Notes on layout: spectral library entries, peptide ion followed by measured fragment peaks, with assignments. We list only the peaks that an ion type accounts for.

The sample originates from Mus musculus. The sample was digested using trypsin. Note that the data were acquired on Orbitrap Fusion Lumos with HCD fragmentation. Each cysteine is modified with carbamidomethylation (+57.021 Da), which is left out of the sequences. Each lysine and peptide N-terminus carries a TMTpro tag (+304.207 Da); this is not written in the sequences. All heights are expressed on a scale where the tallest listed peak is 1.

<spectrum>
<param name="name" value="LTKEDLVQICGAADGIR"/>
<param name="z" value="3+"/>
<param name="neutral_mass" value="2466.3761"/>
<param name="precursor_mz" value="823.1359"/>
<mz>158.093 175.119 305.216 345.225 390.304 418.300 443.229 540.846 598.362 654.906 659.351 704.441 768.469 768.970 802.358 817.471 819.375 825.014 932.467 1043.506 1060.524 1082.093 1147.132 1147.639 1159.585 1272.669 1273.678 1387.712 1388.723</mz>
<RelativeIntensity>0.088 0.328 0.152 1.000 0.048 0.234 0.052 0.046 0.500 0.284 0.105 0.252 0.205 0.283 0.047 0.069 0.255 0.111 0.173 0.056 0.303 0.072 0.056 0.116 0.203 0.232 0.274 0.065 0.076</RelativeIntensity>
<label>"y1-NH3" "y1" "intact tag" "y3" "a1" "b1" "y4-NH3" "b4^2+" "b5^2+" "b6^2+" "y7" "b7^2+" "b8^2+" "b8^2+ 13C" "y8-NH3" "parent-NH3^3+" "y8" "b9^2+" "y9" "y10-NH3" "y10" "b15-NH3^2+" "b16^2+" "b16^2+ 13C" "y11" "y12" "y12 13C" "y13" "y13 13C"</label>
</spectrum>
How sure: near certain, 99%

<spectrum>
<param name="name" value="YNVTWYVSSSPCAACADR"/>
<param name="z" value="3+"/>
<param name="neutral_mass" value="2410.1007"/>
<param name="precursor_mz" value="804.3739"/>
<mz>136.076 159.092 175.119 230.096 235.144 258.091 263.139 288.134 303.113 305.215 329.128 361.182 400.164 460.689 468.278 521.214 582.321 592.250 653.394 663.288 681.389 764.427 782.437 823.319 903.339 920.372 940.522 950.507 968.516 1007.403 1094.435 1103.587 1131.579 1163.457 1181.468 1230.646 1280.537 1443.602</mz>
<RelativeIntensity>0.643 0.928 0.273 0.039 0.107 0.077 0.053 0.055 0.041 0.064 0.083 0.049 0.061 0.146 0.127 0.084 0.344 0.104 0.117 0.151 0.419 0.678 0.899 0.175 0.053 1.000 0.128 0.183 0.476 0.274 0.319 0.040 0.166 0.046 0.583 0.043 0.221 0.057</RelativeIntensity>
<label>"imm Y" "imm W" "y1" "PC-CO internal" "YV-CO internal" "PC internal" "YV internal" "TW internal" "CAA internal" "intact tag" "PCA internal" "y3" "PCAA internal" "y8^2+" "b1" "y4" "b2" "y5" "a3" "y6" "b3" "b4-H2O" "b4" "y7" "y8-NH3" "y8" "a5" "b5-H2O" "b5" "y9" "y10" "a6" "b6" "y11-H2O" "y11" "b7" "y12" "y13"</label>
</spectrum>
How sure: near certain, 99%

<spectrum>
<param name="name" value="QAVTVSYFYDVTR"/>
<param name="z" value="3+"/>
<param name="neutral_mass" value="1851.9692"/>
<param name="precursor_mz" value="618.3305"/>
<mz>120.081 136.076 158.093 173.128 175.119 187.108 201.123 223.108 251.103 259.140 276.166 305.215 375.235 405.277 426.166 433.273 476.316 490.262 504.310 575.383 603.379 653.326 686.416 704.427 785.490 800.394 803.494 872.516 890.526 963.457 1050.489 1149.559 1150.557 1250.610</mz>
<RelativeIntensity>0.226 0.463 0.044 0.129 0.215 0.057 0.124 0.183 0.078 0.092 0.074 0.142 0.332 0.041 0.097 0.453 0.076 0.176 1.000 0.075 0.566 0.396 0.403 0.386 0.045 0.475 0.075 0.178 0.094 0.266 0.540 0.062 0.085 0.073</RelativeIntensity>
<label>"imm F" "imm Y" "y1-NH3" "VT-CO internal" "y1" "VS internal" "VT internal" "SY-CO internal" "SY internal" "y2-NH3" "y2" "intact tag" "y3" "a1" "FYD internal" "b1" "a2" "y4" "b2" "a3" "b3" "y5" "b4-H2O" "b4" "b5-H2O" "y6" "b5" "b6-H2O" "b6" "y7" "y8" "y9" "y9 13C" "y10"</label>
</spectrum>
How sure: near certain, 99%

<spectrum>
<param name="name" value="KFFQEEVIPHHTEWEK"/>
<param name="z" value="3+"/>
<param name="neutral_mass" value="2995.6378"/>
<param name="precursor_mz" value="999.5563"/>
<mz>110.071 235.119 239.114 275.126 305.214 451.320 516.330 567.300 580.363 644.878 684.358 709.403 737.517 758.937 766.445 895.492 996.533 1133.589 1367.704 1516.859 1629.932</mz>
<RelativeIntensity>0.284 0.488 0.179 0.143 0.227 0.441 0.142 0.256 0.439 0.190 0.264 1.000 0.199 0.974 0.308 0.258 0.485 0.339 0.307 0.175 0.185</RelativeIntensity>
<label>"imm H" "PH internal" "HT internal" "HH internal" "intact tag" "y1" "b3^2+" "y6^2+" "y2" "b5^2+" "y8^2+" "b6^2+" "b1" "b7^2+" "y3" "y4" "y5" "y6" "y8" "b7" "b8"</label>
</spectrum>
How sure: near certain, 99%